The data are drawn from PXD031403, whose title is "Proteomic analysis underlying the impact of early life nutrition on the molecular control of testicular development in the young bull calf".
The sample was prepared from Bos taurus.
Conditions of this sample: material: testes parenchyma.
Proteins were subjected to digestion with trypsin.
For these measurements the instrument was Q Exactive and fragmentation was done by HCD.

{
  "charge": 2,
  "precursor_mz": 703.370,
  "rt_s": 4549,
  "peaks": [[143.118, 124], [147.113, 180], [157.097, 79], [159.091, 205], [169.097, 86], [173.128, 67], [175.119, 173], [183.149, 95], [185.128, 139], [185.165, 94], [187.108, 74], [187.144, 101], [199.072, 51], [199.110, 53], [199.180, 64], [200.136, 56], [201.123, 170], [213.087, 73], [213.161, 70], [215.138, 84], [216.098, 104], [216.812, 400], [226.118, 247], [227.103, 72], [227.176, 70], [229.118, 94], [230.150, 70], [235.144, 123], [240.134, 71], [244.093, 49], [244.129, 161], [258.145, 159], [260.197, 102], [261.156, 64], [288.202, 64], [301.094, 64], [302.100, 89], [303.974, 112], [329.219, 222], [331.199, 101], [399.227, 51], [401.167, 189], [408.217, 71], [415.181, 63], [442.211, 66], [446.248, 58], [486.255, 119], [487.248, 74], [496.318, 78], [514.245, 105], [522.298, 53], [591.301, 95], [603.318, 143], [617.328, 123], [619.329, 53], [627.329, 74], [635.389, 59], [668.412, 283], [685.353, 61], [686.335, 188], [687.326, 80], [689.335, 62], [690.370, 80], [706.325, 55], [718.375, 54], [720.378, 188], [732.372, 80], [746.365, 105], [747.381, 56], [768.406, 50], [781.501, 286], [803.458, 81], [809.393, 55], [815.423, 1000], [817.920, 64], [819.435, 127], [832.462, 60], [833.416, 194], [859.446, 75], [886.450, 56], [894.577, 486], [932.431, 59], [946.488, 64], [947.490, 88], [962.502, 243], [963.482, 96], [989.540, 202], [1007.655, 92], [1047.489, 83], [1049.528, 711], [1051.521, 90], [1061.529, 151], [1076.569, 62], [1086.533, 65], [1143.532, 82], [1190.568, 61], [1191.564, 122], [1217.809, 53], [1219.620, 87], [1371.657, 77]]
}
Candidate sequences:
1. VSGISFPTAEELR (99%)
PTMs: none
Chemical formula: C62H100N16O21
Calculated monoisotopic mass: 1404.7249 Da
Bonds covered: 9 of 12
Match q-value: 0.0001
Measured neutral mass: 1404.725 Da
Residues whose order the peaks leave open: V1-S2, A9-E11
Fragment assignments:
169.097,b_2-H2O
175.119,y_1
187.108,b_2
226.118,b_3-H2O
240.134,internal-SGI-H2O
244.129,b_3
258.145,internal-SGI
288.202,y_2
408.217,y_7++
617.328,y_5
718.375,y_6
815.423,y_7
962.502,y_8
1049.528,y_9
1219.620,y_11